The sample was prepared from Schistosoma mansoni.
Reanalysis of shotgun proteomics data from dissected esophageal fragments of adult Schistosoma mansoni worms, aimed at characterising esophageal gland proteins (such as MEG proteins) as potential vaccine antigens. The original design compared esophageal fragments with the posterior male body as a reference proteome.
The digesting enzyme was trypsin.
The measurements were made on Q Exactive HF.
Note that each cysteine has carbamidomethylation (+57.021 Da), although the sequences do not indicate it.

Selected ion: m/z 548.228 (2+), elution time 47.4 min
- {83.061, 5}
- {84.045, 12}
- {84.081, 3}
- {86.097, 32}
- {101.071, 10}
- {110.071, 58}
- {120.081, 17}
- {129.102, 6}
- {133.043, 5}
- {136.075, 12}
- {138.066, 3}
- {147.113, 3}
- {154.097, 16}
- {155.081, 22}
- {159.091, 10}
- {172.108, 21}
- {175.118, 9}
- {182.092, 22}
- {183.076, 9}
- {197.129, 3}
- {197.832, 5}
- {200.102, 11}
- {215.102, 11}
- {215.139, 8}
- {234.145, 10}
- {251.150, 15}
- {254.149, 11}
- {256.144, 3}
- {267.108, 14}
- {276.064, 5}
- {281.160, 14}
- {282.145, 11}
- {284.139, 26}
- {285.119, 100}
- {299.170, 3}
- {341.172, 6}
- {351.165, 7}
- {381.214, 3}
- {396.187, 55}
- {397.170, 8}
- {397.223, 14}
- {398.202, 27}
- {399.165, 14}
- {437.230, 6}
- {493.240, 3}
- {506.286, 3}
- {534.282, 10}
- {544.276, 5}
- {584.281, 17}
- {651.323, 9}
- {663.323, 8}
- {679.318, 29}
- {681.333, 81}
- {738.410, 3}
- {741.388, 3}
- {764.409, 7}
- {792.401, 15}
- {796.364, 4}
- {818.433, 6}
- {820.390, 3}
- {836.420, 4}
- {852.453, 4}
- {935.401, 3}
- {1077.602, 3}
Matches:
  CDFEYFSK [probable, 90%]
Modified residues: only the fixed ones
Theoretical neutral mass: 1094.4379 Da
Intensity explained: 10%
Source protein: Uncharacterized protein (A0A3Q0KS42)
Protein positions: 68-75
Measured neutral mass: 1094.441 Da
Order not shown by the fragments: C1-D2, F3-E4
What each peak is:
ion	m/z
imm(E-H2O)	84.045
imm(K-NH3)	84.081
imm(F)	120.081
y1-H2O	129.102
a1	133.043
imm(Y)	136.075
y1	147.113
y2	234.145
b2	276.064
y3	381.214
y4	544.276
y6	820.390
Likely interfering peptide: QAVDPWIHE (2+), giving b2 200.102, y2 285.119, b3 299.170, y3 398.202, y4 584.281, y5 681.333, y6 796.364